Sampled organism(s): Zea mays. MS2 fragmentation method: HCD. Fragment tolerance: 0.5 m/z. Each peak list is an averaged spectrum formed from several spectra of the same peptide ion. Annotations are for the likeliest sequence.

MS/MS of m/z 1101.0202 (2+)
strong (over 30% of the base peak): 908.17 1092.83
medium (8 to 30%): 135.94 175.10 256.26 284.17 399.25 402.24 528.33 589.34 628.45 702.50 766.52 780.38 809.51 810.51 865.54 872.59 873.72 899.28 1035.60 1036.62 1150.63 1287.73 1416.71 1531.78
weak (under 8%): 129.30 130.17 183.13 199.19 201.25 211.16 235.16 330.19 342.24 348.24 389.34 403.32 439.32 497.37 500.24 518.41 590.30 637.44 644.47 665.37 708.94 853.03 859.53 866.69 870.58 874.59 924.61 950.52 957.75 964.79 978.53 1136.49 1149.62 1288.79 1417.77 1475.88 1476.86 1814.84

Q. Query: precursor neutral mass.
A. From (m/z − 1.00728) × 2 we get 2200.026 Da.

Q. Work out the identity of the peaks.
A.
m/z 135.94: imm(Y)
m/z 175.10: y1
m/z 256.26: b2-H2O
m/z 389.34: y3
m/z 500.24: y4-H2O
m/z 589.34: y5
m/z 644.47: y11++
m/z 702.50: y6
m/z 708.94: y12++
m/z 766.52: y13++
m/z 859.53: y14++
m/z 865.54: y7
m/z 866.69: y7 13C
m/z 908.17: y15++
m/z 964.79: y16++
m/z 978.53: y8
m/z 1035.60: y9
m/z 1036.62: y9 13C
m/z 1150.63: y10
m/z 1287.73: y11
m/z 1288.79: y11 13C
m/z 1416.71: y12
m/z 1417.77: y12 13C
m/z 1531.78: y13
m/z 1814.84: y15

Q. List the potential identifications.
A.
- C[Carbamidomethyl]LIPWDEHDGLYLAEVDR | 0.99

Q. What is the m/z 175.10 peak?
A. It is y1 at m/z 175.10: the last residue (R), charge 1+.

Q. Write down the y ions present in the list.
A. y1, y3, y5, y6, y7, y8, y9, y10, y11, y12, y13, y14, y15 and y16.